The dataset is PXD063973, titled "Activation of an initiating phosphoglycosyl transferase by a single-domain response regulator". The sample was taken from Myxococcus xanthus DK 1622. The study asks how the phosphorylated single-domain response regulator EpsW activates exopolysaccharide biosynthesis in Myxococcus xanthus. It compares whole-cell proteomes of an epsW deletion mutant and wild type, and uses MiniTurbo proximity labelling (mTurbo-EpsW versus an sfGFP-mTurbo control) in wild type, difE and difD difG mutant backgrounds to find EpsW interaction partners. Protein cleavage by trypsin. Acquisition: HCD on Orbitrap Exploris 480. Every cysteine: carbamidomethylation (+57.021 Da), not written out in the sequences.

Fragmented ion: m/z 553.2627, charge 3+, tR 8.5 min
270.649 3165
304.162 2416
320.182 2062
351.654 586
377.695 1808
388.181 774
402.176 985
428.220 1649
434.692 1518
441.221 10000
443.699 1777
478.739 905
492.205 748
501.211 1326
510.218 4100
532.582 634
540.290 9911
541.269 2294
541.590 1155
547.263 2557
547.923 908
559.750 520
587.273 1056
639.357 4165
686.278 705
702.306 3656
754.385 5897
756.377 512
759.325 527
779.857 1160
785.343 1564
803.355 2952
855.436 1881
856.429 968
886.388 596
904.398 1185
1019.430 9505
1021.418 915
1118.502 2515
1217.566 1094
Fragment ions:
  270.65 y4^2
  304.16 y2
  320.18 y5^2
  351.65 b6^2
  377.70 y6^2
  402.18 b7^2
  428.22 y7^2
  441.22 y3
  443.70 b8-18^2
  478.74 y8^2
  501.21 b9-18^2
  510.22 b9^2
  540.29 y4
  547.26 precursor-18^3
  559.75 b10^2
  587.27 b5
  639.36 y5
  702.31 b6
  754.39 y6
  779.86 y13^2
  785.34 b7-18
  803.36 b7
  855.44 y7
  886.39 b8-18
  904.40 b8
  1019.43 b9
  1118.50 b10
  1217.57 b11
Top hit: VSREDDTTDVVHER (0.99)
Modifications: none | Formula: C66H108N22O28 | Theoretical neutral mass: 1656.7703 Da | Matched intensity: 87% | Protein's organism: Myxococcus xanthus | Neutral mass: 1656.766 Da | Stretches of unproven order: S2-D5, E13-R14